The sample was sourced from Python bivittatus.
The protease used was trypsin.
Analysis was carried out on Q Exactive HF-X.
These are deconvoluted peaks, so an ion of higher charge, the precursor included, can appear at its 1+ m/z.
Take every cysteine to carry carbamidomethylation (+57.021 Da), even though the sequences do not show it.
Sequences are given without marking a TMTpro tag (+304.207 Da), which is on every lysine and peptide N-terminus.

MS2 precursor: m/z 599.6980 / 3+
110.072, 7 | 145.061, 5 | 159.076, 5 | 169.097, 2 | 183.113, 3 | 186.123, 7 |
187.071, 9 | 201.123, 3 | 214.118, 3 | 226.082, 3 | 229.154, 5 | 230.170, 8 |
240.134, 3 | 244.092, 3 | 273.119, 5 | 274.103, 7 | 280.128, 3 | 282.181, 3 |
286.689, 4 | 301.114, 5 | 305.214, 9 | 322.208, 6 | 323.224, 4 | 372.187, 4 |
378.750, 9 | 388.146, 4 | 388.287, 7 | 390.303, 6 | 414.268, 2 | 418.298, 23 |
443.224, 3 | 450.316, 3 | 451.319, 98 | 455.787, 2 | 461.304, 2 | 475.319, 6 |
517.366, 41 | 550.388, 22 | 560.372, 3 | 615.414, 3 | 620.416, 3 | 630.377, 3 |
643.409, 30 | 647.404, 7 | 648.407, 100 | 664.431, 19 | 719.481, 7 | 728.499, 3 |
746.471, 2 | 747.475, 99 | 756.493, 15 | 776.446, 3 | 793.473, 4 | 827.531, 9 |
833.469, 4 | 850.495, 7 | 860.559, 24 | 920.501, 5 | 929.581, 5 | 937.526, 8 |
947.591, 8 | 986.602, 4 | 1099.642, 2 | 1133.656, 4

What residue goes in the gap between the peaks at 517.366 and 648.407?
The match is methionine (M): gap 131.041, residue mass 131.040.

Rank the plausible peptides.
LVMVLSGENVK, secure, 99%

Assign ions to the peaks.
451.32 is y1, 550.39 is y2, 664.43 is y3, 793.47 is y4, 850.50 is y5, 937.53 is y6, 418.30 is b1, 517.37 is b2, 648.41 is b3, 747.48 is b4, 860.56 is b5, 947.59 is b6, 1133.66 is b8, 647.40 is y3-NH3, 776.45 is y4-NH3, 833.47 is y5-NH3, 920.50 is y6-NH3, 929.58 is b6-H2O, 986.60 is b7-H2O, 390.30 is a1, 620.42 is a3, 719.48 is a4, 145.06 is SG internal, 159.08 is GE-CO internal, 183.11 is LS-H2O internal, 186.12 is NV-CO internal, 187.07 is GE internal, 201.12 is LS internal, 214.12 is NV internal, 226.08 is EN-H2O internal, 244.09 is EN internal, 274.10 is SGE internal, 301.11 is GEN internal, 388.15 is SGEN internal, 305.21 is tag ion